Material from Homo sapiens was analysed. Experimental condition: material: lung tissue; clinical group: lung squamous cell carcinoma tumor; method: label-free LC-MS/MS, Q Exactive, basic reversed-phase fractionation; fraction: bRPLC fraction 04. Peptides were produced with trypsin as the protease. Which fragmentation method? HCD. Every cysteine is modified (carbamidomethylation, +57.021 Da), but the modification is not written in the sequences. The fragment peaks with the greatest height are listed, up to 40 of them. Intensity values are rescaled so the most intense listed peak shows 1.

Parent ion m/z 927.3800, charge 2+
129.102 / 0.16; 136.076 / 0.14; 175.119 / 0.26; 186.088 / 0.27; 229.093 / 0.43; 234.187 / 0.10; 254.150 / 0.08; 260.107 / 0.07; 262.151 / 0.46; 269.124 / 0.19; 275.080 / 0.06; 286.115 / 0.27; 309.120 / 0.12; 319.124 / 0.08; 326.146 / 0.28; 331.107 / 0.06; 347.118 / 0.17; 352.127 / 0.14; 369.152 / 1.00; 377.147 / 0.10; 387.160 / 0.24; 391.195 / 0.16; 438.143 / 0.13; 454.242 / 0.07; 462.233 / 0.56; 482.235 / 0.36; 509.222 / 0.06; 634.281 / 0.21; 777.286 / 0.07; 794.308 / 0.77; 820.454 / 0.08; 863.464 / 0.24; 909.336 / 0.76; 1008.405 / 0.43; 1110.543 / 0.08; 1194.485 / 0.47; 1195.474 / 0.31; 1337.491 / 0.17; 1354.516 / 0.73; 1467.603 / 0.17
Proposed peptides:
1. (carb)-GQGTICWVDCGDAESR, 0.99
PTMs: carbamylation on the N-terminus | Elemental formula: C73H112N24O29S2 | Calculated monoisotopic mass: 1852.7468 Da | Precursor error: -0.8 ppm | Matched intensity: 77% | Bonds covered: 13 of 15 | Neutral mass: 1852.745 Da
Fragment assignments: b4-H2O 369.152; y7 794.308; y8 909.336; y11 1354.516; y4 462.233; y10 1194.485; y2 262.151; b2 229.093; y9 1008.405; b5-H2O 482.235; int. QG 186.088; b3 286.115; y1 175.119; b4 387.160; y6 634.281; y11-NH3 1337.491; int. CW 347.118; y12 1467.603; y3 391.195; int. CW-CO 319.124; y7-NH3 777.286